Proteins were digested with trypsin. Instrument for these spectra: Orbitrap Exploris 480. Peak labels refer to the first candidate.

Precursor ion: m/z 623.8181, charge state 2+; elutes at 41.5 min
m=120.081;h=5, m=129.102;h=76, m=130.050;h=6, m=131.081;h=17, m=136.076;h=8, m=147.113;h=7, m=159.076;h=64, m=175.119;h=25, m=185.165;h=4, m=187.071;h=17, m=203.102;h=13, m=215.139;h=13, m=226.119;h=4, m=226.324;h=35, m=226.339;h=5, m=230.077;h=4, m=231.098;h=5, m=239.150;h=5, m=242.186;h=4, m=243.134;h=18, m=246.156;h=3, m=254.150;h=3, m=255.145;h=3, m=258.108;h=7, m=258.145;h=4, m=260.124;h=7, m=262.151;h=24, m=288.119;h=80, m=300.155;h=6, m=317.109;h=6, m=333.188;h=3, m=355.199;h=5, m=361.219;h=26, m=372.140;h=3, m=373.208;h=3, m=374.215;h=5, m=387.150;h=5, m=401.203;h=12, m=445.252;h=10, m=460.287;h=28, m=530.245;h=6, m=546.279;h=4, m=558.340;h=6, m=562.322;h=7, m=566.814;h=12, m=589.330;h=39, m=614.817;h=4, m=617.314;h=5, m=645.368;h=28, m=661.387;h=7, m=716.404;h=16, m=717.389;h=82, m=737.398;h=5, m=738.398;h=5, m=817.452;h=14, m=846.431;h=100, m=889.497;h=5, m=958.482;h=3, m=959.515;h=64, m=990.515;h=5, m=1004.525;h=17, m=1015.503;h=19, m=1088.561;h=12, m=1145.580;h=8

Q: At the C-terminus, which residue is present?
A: Arginine, i.e. R.

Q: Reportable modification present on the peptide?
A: Modifications to report: none.

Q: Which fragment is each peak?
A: 131.08 a2; 159.08 b2; 175.12 y1; 187.07 internal-GE; 215.14 internal-EL-CO; 243.13 internal-EL; 258.11 internal-EQ; 260.12 a3; 262.15 y2; 288.12 b3; 300.16 internal-GEL; 361.22 y3; 373.21 a4; 387.15 internal-EQE; 401.20 b4; 460.29 y4; 530.25 b5; 589.33 y5; 614.82 precursor-H2O^2; 717.39 y6; 846.43 y7; 959.52 y8; 1088.56 y9; 1145.58 y10

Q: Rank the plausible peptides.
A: TGELEQEVVSR - 99%

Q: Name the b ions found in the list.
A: b2, b3, b4 and b5.

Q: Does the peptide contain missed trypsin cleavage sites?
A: No, none.

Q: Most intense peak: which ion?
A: m/z 846.431 is assigned as y7, that is, the last 7 residues (EQEVVSR), charge 1+.

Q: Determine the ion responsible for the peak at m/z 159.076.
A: The ion b2 gives the peak at m/z 159.076; it corresponds to the first 2 residues (TG), charge 1+.